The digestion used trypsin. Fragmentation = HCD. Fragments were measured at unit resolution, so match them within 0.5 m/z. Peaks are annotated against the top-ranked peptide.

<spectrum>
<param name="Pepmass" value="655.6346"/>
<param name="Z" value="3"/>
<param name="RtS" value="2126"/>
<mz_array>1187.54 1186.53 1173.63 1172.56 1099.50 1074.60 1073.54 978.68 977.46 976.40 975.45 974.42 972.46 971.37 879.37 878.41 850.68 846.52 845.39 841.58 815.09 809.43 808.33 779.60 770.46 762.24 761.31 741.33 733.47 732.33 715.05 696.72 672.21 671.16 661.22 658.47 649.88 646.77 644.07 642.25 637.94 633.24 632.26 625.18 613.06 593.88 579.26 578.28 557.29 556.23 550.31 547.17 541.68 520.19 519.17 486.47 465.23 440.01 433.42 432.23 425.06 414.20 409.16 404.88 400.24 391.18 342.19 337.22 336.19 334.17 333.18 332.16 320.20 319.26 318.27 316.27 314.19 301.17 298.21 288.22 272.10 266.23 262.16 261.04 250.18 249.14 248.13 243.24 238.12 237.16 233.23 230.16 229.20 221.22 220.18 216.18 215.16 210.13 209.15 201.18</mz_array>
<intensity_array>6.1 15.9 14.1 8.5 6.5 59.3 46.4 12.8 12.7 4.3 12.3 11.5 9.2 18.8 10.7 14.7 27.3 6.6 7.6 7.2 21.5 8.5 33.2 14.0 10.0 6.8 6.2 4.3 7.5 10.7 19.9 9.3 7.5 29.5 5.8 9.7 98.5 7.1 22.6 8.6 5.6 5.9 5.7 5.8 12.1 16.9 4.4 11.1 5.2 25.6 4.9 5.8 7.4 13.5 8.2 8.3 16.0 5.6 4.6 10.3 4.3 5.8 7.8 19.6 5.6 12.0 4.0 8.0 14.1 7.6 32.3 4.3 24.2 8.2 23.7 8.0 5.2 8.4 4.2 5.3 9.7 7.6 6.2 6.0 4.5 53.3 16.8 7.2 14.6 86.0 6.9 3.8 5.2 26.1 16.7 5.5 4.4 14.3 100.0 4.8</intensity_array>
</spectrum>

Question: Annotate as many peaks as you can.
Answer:
- 248.13: b2-H2O
- 249.14: b2-NH3
- 262.16: y2
- 336.19: y5 2+
- 391.18: y3-H2O or b4-NH3
- 404.88: y6 2+
- 409.16: y3
- 519.17: b5-H2O
- 520.19: b5-NH3 or y12 3+
- 550.31: y8 2+
- 556.23: y4
- 557.29: y4 13C
- 593.88: y9 2+
- 613.06: y15 3+
- 632.26: b6-H2O
- 633.24: b6-NH3
- 649.88: prec-H2O 3+
- 658.47: y10 2+
- 671.16: y5
- 672.21: y5 13C
- 715.05: y11 2+
- 761.31: b7-H2O
- 779.60: y12 2+
- 808.33: y6
- 809.43: y6 13C
- 815.09: y13 2+
- 850.68: y14 2+
- 971.37: y7
- 972.46: y7 13C
- 1099.50: y8
- 1186.53: y9
- 1187.54: y9 13C

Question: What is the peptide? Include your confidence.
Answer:
#1 QHAAELESQYHDFFSR - 0.99

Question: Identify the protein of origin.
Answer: Uncharacterized protein YisT (yisT, O07939), residues 86 to 101.